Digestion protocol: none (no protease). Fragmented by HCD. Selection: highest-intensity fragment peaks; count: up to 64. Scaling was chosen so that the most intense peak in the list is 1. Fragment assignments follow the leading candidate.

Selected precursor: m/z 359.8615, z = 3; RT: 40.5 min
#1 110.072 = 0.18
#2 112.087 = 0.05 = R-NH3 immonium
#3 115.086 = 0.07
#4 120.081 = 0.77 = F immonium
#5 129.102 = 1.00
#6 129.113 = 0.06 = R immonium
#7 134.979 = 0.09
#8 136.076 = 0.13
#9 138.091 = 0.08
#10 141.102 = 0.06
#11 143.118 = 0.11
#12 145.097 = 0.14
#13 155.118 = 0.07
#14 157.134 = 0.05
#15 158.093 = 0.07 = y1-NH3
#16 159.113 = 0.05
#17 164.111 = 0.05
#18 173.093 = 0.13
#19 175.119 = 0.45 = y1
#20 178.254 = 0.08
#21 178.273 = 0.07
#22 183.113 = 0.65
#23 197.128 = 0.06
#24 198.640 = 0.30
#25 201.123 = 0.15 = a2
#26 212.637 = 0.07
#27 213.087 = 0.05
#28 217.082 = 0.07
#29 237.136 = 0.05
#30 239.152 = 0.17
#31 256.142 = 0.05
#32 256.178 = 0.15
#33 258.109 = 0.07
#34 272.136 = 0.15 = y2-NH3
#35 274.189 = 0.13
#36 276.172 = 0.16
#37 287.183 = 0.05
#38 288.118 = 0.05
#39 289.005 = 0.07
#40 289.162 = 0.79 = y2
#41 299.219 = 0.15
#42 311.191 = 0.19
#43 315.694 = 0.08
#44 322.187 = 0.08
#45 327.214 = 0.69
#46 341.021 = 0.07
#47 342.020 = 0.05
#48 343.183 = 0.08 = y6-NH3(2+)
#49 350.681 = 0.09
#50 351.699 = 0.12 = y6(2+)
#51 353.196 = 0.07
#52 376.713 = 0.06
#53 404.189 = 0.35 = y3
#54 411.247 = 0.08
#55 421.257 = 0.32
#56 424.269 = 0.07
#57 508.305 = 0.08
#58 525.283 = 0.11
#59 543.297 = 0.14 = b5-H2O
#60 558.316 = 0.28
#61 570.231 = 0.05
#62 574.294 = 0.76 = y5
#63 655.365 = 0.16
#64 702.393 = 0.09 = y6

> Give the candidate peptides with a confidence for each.
1) EVFKGIDNR [firm]
Likely interfering peptide: VRAPPHVRF, charge 3, m/z 360.21; its peaks: 256.18: b2, 322.19: y2, 327.21: b3, 421.26: y3, 424.27: b4, 558.32: y4, 655.37: y5